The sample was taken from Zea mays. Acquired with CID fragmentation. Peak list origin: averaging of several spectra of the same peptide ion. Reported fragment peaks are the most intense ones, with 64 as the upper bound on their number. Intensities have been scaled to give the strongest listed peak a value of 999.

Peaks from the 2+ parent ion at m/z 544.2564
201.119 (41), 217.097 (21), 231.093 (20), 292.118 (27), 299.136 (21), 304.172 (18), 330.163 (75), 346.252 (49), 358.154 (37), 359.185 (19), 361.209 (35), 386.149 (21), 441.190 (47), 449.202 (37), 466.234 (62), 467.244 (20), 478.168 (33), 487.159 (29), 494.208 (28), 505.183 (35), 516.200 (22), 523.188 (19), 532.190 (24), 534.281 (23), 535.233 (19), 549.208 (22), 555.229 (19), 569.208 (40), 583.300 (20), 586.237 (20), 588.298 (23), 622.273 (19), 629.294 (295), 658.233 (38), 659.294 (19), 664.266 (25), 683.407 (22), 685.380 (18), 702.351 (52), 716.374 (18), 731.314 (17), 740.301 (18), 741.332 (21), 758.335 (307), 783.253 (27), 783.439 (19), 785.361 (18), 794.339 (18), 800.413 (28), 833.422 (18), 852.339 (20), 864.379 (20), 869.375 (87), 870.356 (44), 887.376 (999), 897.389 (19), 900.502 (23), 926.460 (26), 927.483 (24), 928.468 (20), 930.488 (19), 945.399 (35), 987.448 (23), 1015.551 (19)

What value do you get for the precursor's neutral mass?
M = (m/z − 1.00728) × 2 = 1086.498 Da.

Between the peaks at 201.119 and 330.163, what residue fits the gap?
The residue mass of glutamate (E) is 129.043, which matches the gap of 129.044.

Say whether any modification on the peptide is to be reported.
No, nothing to report.

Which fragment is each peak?
| m/z | ion |
|---|---|
| 466.23 | y3 +YQR |
| 629.29 | y4 +Y |
| 758.34 | y5 +E |
| 887.38 | y6 +E |
| 201.12 | b2 +TV |
| 330.16 | b3 +E |
| 622.27 | b5 +EY |
| 449.20 | y3-NH3 |
| 869.38 | y6-H2O |
| 870.36 | y6-NH3 |
| 441.19 | b4-H2O |
| 358.15 | internal VEE |
| 467.24 | y3 13C |

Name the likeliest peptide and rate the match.
TVEEYYQR
Confidence: 99%

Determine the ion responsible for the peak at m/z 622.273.
The m/z 622.273 peak is b5, meaning the first 5 residues (TVEEY), charge 1+.

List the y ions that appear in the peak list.
y3, y4, y5 and y6.

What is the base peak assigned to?
The ion observed at m/z 887.376 is y6. It represents the last 6 residues (EEYYQR), charge 1+.

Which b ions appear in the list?
b2, b3 and b5.